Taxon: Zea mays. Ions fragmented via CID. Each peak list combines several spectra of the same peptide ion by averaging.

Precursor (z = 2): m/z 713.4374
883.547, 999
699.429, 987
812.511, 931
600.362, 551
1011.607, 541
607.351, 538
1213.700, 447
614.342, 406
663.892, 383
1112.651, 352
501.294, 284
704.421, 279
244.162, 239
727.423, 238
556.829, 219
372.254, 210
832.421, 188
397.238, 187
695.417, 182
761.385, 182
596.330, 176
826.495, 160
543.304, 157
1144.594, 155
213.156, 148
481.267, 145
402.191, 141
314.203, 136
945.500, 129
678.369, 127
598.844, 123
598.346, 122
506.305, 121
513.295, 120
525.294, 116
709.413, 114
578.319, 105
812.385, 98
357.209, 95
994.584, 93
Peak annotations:
mz,ion
244.162,y2
372.254,y3
501.294,y4
600.362,y5
699.429,y6
812.511,y7
883.547,y8
1011.607,y9
506.305,y9 2+
1112.651,y10
556.829,y10 2+
1213.700,y11
607.351,y11 2+
663.892,y12 2+
213.156,b2
314.203,b3
543.304,b5
614.342,b6
727.423,b7
826.495,b8
994.584,y9-NH3
598.346,y11-H2O 2+
598.844,y11-NH3 2+
397.238,b4-H2O
525.294,b5-H2O
596.330,b6-H2O
709.413,b7-H2O
704.421,p-H2O 2+
357.209,internal VEK
402.191,internal TTQA
Assignment: VLTTQAIVVEKPK
Match probability: 0.99
PTMs: none
Molecular formula: C65H116N16O19
Theoretical neutral mass: 1424.8603 Da
Intensity explained: 87%
Cleavages seen: 11 of 12